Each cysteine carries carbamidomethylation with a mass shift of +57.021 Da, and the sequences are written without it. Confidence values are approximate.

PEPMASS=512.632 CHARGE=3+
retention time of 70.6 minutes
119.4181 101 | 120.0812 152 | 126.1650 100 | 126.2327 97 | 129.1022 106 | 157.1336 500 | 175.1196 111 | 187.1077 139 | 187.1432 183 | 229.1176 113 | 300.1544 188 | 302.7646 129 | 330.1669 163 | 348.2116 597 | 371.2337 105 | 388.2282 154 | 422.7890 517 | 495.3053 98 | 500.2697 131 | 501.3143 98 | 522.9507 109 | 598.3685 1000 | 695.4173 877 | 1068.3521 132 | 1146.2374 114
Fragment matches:
175.12  y1
388.23  y4
501.31  y5
598.37  y6
695.42  y7
348.21  y7(2+)
300.15  b3
500.27  b5
157.13  a2
229.12  int(LD)
330.17  int(TID)
Top candidate: ALDVTIDLPPLGGVR
Posterior probability: 0.99
Mods: none
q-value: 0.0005
Protein: Peroxiredoxin-5 (Prx5, Q960M4)
Protein's organism: Drosophila melanogaster
Observed mass: 1534.874 Da
Order not shown by the fragments: A1-D3, V4-T5, I6-L8, G12-V14

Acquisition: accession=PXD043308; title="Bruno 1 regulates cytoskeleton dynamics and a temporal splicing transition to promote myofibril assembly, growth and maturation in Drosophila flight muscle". The sample was prepared from Drosophila melanogaster. Conditions of this sample: material: flight muscle. The sample was digested using trypsin. The fragmentation method was HCD, and the measurements were made on Q Exactive HF.